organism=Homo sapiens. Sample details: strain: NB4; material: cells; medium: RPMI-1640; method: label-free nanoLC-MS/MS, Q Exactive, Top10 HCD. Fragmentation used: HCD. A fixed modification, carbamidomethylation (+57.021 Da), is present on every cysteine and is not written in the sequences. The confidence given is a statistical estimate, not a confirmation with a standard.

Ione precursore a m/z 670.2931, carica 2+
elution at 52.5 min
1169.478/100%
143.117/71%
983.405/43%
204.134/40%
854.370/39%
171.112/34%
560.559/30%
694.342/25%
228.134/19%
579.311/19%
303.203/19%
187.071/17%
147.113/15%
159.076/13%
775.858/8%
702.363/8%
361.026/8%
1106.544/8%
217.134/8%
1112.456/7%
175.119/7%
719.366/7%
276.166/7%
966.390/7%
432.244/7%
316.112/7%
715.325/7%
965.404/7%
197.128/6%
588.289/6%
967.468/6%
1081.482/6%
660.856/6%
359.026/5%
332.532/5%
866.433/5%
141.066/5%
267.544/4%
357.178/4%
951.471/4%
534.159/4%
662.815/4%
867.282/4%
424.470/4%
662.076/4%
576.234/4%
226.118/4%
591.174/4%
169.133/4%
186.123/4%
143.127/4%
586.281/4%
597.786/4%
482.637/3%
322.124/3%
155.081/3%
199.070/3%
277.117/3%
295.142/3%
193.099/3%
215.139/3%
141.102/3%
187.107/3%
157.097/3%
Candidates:
  AVGEECDFEVGK (0.99)
Modifications: only the fixed ones
Bond coverage: 10 of 11
Protein match: Tyrosine-protein kinase BAZ1B (BAZ1B, Q9UIG0)
Measured neutral mass: 1338.572 Da
Assigned peaks: 1169.48 (y10); 143.12 (a2); 983.41 (y8); 204.13 (y2); 854.37 (y7); 171.11 (b2); 694.34 (y6); 228.13 (b3); 579.31 (y5); 303.20 (y3); 187.07 (int. GE); 147.11 (y1); 159.08 (int. GE-CO); 1112.46 (y9); 966.39 (y8-NH3); 432.24 (y4); 316.11 (int. GEE); 965.40 (y8-H2O); 357.18 (b4); 576.23 (y10-H2O++); 186.12 (y2-H2O); 277.12 (int. FE); 187.11 (y2-NH3); 157.10 (int. VG)